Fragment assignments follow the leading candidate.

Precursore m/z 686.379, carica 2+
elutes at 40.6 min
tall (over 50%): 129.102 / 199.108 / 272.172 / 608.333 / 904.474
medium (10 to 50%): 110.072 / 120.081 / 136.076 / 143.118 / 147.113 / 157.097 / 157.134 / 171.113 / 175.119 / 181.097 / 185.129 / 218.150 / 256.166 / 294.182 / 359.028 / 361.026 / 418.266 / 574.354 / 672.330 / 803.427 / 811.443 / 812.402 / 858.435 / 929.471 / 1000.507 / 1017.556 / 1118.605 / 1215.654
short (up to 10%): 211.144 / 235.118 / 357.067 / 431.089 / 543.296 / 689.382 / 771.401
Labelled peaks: 147.113: y1+ +K, 218.150: y2+ +A, 418.266: y4+ +SI, 574.354: y6+ +GV, 689.382: y7+ +D, 803.427: y8+ +N, 904.474: y9+ +T, 1017.556: y10+ +I, 1118.605: y11+ +T, 1215.654: y12+ +P, 608.333: y12++, 157.097: b2+ +GV, 129.102: a2+
Likeliest peptide: GVPTITNDGVSIAK
Estimated probability: 99%
Next best: none close
PTMs: none; Formula: C59H102N16O21; Theoretical neutral mass: 1370.7405 Da; Intensity explained: 38%; Cleavages seen: 10 of 13; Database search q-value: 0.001; Precursor neutral mass: 1370.743 Da

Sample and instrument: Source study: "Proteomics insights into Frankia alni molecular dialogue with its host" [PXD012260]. The analysed material came from Frankia alni ACN14a. Conditions of this sample: strain: ACN14a. The digestion used trypsin. The measurements were made on Q Exactive.